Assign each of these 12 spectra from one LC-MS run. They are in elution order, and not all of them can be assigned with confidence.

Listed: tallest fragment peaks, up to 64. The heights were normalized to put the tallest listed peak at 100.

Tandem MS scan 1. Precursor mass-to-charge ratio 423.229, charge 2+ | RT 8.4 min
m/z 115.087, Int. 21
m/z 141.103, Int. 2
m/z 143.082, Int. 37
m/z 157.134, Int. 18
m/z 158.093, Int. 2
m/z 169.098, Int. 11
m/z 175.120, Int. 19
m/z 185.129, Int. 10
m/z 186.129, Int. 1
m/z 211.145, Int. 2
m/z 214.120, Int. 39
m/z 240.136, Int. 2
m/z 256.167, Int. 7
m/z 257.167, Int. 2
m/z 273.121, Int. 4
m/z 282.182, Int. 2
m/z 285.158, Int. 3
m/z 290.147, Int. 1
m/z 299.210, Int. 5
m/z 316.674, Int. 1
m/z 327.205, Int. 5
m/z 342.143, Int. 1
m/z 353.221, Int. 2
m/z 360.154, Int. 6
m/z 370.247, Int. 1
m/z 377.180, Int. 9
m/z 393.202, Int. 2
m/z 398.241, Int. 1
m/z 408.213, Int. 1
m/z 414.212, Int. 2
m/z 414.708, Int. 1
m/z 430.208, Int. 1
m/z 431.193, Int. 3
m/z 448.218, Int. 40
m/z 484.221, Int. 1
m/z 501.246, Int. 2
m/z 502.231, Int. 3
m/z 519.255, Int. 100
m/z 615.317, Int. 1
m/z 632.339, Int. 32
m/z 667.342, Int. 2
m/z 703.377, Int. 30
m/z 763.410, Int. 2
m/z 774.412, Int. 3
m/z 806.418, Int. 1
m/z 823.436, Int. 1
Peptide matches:
1. AAALAASDR (prob. 99%)
Modifications: none; Elemental formula: C34H60N12O13; Monoisotopic mass: 844.4403 Da; Backbone bonds with an ion: 8 of 8
Assigned peaks:
519.26 y5
448.22 y4
214.12 b3
143.08 b2
632.34 y6
703.38 y7
115.09 a2
175.12 y1
157.13 int(AL-CO)
185.13 int(AL)
377.18 y3
256.17 int(AAL)
360.15 y3-NH3
327.21 b4
299.21 a4
273.12 y2-NH3
502.23 y5-NH3
774.41 y8
431.19 y4-NH3
158.09 y1-NH3
501.25 y5-H2O
290.15 y2
370.25 a5
316.67 y6 2+
430.21 y4-H2O
615.32 y6-NH3
398.24 b5

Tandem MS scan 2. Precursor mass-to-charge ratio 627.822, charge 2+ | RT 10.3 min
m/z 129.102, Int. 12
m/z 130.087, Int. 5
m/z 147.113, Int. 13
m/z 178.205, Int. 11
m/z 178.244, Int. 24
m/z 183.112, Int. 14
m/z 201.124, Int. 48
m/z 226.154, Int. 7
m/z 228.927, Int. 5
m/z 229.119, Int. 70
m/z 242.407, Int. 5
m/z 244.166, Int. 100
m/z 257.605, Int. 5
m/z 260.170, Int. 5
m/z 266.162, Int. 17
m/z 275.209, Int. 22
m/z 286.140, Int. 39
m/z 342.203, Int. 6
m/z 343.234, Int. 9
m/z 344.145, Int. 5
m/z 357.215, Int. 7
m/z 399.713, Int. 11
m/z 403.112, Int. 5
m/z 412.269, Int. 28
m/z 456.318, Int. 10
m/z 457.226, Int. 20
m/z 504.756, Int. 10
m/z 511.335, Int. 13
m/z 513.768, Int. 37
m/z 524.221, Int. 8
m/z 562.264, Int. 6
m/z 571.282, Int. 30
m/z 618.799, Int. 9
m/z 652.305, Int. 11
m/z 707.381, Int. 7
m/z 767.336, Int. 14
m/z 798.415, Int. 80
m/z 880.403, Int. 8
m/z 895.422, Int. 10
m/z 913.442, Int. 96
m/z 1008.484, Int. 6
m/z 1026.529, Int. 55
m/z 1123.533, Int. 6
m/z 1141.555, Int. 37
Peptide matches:
1. LDLDGDDVHKK (prob. 99%)
Modifications: none; Elemental formula: C53H87N15O20; Monoisotopic mass: 1253.6252 Da; Backbone bonds with an ion: 8 of 10
Assigned peaks:
913.44 y8
798.42 y7
229.12 b2
1026.53 y9
201.12 a2
286.14 int(LDG)
1141.56 y10
513.77 y9 2+
571.28 y10 2+
412.27 y3
275.21 y2
457.23 b4
266.16 int(HK)
147.11 y1
511.34 y4
129.10 y1-H2O
399.71 y7 2+
504.76 y9-H2O 2+
895.42 y8-H2O
1123.53 y10-H2O
342.20 b3
344.15 int(DLD)
403.11 int(DGDD)
130.09 y1-NH3

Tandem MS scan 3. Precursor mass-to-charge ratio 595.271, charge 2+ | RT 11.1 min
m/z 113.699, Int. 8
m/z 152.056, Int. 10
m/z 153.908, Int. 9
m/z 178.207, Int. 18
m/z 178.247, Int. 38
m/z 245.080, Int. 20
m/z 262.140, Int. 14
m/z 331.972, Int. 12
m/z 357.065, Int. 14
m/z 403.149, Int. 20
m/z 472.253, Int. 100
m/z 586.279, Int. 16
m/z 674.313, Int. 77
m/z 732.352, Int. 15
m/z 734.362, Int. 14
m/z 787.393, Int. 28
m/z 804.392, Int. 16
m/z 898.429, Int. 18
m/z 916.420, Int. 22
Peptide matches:
1. ASDEISDPEAR (prob. 90%)
Modifications: none; Elemental formula: C47H76N14O22; Monoisotopic mass: 1188.5259 Da; Backbone bonds with an ion: 4 of 10
Assigned peaks:
472.25 y4
674.31 y6
787.39 y7
916.42 y8
403.15 b4
245.08 int(DE)
898.43 y8-H2O

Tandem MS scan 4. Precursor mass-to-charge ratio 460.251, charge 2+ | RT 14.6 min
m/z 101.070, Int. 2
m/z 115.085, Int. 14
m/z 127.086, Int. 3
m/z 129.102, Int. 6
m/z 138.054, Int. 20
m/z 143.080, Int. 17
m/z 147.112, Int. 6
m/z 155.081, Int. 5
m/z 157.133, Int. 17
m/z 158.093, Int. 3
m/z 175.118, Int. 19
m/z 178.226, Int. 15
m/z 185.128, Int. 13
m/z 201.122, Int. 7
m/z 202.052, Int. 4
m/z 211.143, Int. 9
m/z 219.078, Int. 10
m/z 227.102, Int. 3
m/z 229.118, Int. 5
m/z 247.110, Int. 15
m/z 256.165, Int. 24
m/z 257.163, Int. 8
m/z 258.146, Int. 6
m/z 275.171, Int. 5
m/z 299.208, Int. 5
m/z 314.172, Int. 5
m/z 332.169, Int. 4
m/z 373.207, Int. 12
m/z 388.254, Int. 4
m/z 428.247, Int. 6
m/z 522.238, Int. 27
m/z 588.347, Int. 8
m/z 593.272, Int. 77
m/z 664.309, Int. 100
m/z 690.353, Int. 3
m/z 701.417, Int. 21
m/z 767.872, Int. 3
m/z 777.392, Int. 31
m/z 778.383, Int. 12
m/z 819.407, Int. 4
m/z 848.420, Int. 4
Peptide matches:
1. AM(+15.99)LAELQK (prob. 90%)
Modifications: oxidation on M2; Elemental formula: C39H70N10O13S; Monoisotopic mass: 918.4845 Da; Backbone bonds with an ion: 4 of 7
Assigned peaks:
701.42 y6
219.08 b2
428.25 precursor-CH4SO 2+
129.10 y1-H2O
258.15 y2-NH3
147.11 y1
155.08 b2-CH4SO
275.17 y2
388.25 y3
101.07 immonium Q

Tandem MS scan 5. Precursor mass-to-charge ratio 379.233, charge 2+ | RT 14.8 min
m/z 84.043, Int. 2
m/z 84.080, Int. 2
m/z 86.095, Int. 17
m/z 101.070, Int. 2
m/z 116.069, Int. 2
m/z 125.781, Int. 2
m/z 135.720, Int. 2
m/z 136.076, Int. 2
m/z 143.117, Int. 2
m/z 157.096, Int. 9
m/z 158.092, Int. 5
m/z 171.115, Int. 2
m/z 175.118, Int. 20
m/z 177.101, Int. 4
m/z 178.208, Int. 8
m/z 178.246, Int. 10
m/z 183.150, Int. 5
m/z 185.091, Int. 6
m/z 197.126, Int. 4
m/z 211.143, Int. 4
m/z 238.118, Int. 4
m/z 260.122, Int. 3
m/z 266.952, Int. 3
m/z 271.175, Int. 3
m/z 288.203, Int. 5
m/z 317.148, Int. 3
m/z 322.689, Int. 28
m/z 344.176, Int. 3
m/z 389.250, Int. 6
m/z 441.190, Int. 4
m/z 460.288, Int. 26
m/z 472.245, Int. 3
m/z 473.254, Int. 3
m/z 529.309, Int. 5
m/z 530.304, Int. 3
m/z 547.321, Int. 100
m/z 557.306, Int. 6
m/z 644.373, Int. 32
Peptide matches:
1. LPSATIR (prob. 99%)
Modifications: none; Elemental formula: C33H60N10O10; Monoisotopic mass: 756.4494 Da; Backbone bonds with an ion: 6 of 6
Assigned peaks:
547.32 y5
644.37 y6
322.69 y6 2+
460.29 y4
175.12 y1
86.10 immonium L/I
157.10 int(PS-CO)
389.25 y3
185.09 int(PS)
288.20 y2
529.31 y5-H2O
183.15 a2
158.09 y1-NH3
211.14 b2
271.18 y2-NH3
260.12 int(SAT)

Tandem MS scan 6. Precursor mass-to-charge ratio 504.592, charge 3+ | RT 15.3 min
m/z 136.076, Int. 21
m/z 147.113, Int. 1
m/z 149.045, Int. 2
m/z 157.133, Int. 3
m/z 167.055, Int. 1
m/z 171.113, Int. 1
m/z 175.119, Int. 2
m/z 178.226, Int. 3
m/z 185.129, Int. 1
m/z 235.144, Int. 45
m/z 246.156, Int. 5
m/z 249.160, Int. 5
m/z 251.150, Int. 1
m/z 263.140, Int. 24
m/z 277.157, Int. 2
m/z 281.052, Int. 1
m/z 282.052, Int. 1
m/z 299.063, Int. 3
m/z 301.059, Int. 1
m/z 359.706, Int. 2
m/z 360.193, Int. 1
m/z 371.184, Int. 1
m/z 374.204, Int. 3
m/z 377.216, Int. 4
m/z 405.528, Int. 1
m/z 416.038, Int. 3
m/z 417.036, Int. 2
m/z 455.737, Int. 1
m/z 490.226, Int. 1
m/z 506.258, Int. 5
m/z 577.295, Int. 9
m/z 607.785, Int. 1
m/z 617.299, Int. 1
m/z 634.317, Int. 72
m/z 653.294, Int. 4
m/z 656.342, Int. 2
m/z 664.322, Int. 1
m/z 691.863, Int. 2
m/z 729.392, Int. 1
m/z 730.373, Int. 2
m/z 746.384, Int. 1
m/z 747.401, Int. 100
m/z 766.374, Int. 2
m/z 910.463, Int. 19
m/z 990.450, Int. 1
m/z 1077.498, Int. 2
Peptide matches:
1. ALLHSSHLYEDAR (prob. 90%)
Modifications: none; Elemental formula: C66H102N20O21; Monoisotopic mass: 1510.7528 Da; Backbone bonds with an ion: 8 of 12
Assigned peaks:
136.08 immonium Y
246.16 y2
653.29 y5
157.13 a2
175.12 y1
766.37 y6
1077.50 y9
664.32 y11 2+
607.79 y10 2+
490.23 y4
185.13 b2
Probable second peptide in the scan: VYLGAETTR, 2+, precursor 505.27. Ions: b2 263.14, y3 377.22, y4 506.26, y5 577.30, y6 634.32, y7 747.40, y8 910.46

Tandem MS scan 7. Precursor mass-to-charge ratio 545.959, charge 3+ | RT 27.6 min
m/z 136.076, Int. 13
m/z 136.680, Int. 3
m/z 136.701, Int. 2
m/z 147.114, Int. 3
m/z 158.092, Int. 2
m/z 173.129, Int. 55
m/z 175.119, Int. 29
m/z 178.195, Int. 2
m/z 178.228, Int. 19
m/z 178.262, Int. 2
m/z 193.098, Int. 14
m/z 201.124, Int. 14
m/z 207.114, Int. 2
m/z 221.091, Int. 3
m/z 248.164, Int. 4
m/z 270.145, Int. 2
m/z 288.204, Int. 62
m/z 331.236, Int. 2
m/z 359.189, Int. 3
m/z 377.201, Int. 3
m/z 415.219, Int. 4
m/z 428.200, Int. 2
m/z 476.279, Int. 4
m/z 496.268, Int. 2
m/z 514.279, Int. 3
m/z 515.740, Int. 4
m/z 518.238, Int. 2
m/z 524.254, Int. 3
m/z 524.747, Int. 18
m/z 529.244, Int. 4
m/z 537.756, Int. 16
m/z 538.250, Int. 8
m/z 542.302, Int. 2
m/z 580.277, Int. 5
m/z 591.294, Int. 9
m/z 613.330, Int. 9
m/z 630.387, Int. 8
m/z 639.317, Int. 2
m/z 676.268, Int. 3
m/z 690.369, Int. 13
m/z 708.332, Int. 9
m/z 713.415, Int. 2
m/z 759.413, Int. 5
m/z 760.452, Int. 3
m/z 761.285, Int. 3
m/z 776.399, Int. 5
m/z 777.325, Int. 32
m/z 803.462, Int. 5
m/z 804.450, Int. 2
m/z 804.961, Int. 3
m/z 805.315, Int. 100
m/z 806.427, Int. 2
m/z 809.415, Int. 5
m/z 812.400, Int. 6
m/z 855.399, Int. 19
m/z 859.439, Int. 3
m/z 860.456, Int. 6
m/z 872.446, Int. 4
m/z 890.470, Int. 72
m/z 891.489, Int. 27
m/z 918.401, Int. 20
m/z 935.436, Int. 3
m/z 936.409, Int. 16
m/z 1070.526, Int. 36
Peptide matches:
1. KGQEVAYTEGIEAIK (prob. 90%)
Modifications: none; Elemental formula: C72H118N18O25; Monoisotopic mass: 1634.8516 Da; Backbone bonds with an ion: 7 of 14
Assigned peaks:
136.08 immonium Y
613.33 b6
630.39 y6
860.46 y8
580.28 b11-NH3 2+
759.41 y7
776.40 b7
147.11 y1
859.44 b8-H2O
331.24 y3
542.30 b5

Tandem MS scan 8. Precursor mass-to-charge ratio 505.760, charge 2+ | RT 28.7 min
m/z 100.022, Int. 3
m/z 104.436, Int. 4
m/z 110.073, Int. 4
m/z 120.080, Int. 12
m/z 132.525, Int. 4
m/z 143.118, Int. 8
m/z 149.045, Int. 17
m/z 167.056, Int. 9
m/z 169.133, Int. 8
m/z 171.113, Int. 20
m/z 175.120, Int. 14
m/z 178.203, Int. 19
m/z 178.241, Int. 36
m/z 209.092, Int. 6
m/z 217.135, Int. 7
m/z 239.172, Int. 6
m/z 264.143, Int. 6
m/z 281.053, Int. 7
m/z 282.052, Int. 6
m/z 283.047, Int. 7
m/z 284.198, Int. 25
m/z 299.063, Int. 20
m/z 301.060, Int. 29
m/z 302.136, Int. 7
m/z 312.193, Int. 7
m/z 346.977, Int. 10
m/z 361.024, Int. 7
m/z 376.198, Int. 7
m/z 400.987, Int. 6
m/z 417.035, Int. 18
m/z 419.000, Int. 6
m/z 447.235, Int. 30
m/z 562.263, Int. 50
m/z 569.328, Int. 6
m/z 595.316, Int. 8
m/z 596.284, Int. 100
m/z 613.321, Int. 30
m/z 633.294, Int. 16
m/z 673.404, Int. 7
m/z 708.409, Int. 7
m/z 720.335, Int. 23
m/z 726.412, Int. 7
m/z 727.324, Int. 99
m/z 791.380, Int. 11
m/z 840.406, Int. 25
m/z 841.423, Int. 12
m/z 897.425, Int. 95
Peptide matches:
1. IGLMGYNSR (prob. 99%)
Modifications: none; Elemental formula: C43H71N13O13S; Monoisotopic mass: 1009.5015 Da; Backbone bonds with an ion: 6 of 8
Assigned peaks:
596.28 y5
727.32 y6
897.43 y8
840.41 y7
284.20 b3
171.11 b2
175.12 y1
143.12 a2
376.20 y3

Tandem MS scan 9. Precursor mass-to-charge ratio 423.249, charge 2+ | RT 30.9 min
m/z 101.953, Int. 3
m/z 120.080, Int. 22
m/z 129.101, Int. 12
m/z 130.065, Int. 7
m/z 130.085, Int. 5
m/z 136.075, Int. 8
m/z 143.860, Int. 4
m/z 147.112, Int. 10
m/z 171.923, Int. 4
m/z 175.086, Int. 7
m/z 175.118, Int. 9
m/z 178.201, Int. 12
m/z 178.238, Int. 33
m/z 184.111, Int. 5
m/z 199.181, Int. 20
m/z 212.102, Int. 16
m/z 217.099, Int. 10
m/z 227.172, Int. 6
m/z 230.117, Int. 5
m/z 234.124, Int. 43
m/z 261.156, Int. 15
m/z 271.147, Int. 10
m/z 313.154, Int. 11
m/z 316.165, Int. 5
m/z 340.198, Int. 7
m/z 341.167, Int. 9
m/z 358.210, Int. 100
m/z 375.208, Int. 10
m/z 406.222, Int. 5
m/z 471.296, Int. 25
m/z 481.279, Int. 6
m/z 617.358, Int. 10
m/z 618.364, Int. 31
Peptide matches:
1. NFLIPNK (prob. 80%)
Assigned peaks:
358.21 y3
234.12 a2
471.30 y4
120.08 immonium F
212.10 int(PN)
261.16 y2
129.10 y1-H2O
375.21 b3
147.11 y1
340.20 y3-H2O
184.11 int(PN-CO)
130.09 y1-NH3

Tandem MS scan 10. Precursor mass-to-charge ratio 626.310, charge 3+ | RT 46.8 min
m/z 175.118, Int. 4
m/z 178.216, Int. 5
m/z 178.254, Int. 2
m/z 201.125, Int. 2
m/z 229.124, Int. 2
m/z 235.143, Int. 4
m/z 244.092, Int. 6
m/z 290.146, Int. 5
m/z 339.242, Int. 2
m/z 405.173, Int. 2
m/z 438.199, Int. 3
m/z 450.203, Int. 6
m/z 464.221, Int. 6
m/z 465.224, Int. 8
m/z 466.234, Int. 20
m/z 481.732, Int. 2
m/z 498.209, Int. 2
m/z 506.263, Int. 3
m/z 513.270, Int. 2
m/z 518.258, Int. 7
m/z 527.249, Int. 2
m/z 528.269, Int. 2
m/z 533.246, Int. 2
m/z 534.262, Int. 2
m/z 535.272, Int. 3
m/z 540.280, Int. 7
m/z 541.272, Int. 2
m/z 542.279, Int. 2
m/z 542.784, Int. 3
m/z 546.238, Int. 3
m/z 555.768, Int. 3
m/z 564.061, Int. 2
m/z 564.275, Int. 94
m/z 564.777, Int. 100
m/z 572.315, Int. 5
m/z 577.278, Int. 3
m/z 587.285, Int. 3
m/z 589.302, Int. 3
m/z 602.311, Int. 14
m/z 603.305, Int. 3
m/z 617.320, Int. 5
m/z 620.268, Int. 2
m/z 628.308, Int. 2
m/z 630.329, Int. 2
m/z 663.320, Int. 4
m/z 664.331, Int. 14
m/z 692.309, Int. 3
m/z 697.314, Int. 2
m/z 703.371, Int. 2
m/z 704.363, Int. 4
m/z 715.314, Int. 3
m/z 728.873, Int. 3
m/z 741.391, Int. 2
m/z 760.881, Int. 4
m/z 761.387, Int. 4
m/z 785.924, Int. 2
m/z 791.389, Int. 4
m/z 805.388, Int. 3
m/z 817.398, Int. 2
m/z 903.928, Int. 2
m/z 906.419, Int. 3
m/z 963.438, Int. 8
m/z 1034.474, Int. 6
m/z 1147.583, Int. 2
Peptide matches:
1. AGDLDFDPLKLDSPAM(+15.99)R (prob. 90%)
Modifications: oxidation on M16; Elemental formula: C81H129N21O28S; Monoisotopic mass: 1875.9037 Da; Backbone bonds with an ion: 8 of 16
Assigned peaks:
244.09 b3
572.32 y10 2+
175.12 y1
761.39 y13 2+ 13C
760.88 y13 2+
577.28 y5
805.39 y7
728.87 y13-CH4SO 2+
692.31 y6
703.37 y12 2+
741.39 y7-CH4SO
628.31 y6-CH4SO

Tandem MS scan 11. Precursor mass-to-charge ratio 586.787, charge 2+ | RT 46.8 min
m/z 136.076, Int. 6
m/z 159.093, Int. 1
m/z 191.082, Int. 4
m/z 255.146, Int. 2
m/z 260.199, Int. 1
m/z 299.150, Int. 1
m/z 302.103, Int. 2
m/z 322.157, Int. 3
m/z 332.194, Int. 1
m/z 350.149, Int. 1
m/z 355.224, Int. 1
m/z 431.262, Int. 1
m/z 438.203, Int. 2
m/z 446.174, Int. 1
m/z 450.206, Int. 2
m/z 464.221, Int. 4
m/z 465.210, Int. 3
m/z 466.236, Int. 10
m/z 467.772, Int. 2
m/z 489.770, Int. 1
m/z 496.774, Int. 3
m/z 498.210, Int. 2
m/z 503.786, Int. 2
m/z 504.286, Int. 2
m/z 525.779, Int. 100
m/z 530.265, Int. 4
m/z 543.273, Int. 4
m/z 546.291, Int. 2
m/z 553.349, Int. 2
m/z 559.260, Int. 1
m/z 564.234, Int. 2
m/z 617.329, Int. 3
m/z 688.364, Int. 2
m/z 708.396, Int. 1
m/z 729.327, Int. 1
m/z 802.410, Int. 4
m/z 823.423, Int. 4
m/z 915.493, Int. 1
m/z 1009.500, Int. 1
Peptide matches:
1. YWDADYVIK (prob. 90%)
Modifications: none; Elemental formula: C57H77N11O16; Monoisotopic mass: 1171.5550 Da; Backbone bonds with an ion: 4 of 8
Assigned peaks:
136.08 immonium Y
823.42 y7
322.16 a2
1009.50 y8
159.09 immonium W
260.20 y2
708.40 y6
350.15 b2

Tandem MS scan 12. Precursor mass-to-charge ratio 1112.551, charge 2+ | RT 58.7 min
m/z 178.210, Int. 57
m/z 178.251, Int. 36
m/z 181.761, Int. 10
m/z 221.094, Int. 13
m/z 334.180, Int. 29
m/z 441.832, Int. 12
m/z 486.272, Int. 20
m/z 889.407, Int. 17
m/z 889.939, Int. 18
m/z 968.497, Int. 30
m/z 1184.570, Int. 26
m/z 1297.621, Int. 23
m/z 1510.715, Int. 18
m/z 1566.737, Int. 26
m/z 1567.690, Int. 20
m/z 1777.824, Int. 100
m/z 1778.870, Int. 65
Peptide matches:
1. YGIIPNGPDLTDYFTAPVDR (prob. 90%)
Modifications: none; Elemental formula: C102H150N24O32; Monoisotopic mass: 2223.0848 Da; Backbone bonds with an ion: 8 of 19
Assigned peaks:
1777.82 y16
968.50 y8
334.18 b3
1566.74 b14
1184.57 y10
1297.62 y11
486.27 y4
889.41 y16 2+
221.09 b2

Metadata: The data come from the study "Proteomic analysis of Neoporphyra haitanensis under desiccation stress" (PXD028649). Derived from Pyropia haitanensis. Sample conditions: material: thalli; treatment: hydrated (control). Peptides were produced with trypsin as the protease. Precursors were fragmented using HCD; instrument: Orbitrap Fusion Lumos.